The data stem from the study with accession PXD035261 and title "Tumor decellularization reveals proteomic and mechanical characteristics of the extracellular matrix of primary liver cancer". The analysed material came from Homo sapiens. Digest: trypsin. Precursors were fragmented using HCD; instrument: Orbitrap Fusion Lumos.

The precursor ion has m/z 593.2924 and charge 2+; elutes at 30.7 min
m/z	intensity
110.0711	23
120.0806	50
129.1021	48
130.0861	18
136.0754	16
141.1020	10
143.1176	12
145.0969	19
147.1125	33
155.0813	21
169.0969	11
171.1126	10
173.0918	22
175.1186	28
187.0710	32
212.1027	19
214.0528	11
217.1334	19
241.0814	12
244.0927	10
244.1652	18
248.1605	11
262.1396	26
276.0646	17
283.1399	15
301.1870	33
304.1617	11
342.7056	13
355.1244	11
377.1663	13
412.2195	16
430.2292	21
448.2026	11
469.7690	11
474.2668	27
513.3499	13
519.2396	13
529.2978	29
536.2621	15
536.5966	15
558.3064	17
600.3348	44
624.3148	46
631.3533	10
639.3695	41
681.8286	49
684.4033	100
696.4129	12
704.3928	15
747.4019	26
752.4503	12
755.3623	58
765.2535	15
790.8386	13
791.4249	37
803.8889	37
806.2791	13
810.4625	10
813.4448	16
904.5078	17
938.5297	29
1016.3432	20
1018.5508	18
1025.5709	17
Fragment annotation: y1+ +R at 175.1186 | y2+ +E at 304.1617 | y4+ +GI at 474.2668 | y6+ +PL at 684.4033 | y6++ at 342.7056 | y7+ +E at 813.4448 | b2+ +EG at 187.0710 | b3+ +G at 244.0927 | b4-H2O+ at 355.1244
Peptide call: EGGEEPLGIER
Assignment confidence: 99%
Runners-up: none
Modifications: none | Calculated monoisotopic mass: 1184.5673 Da | Mass error: +2.5 ppm | Matched intensity: 17% | Bonds covered: 7 of 10 | Residues whose order the peaks leave open: E1-G2, P6-L7, G8-I9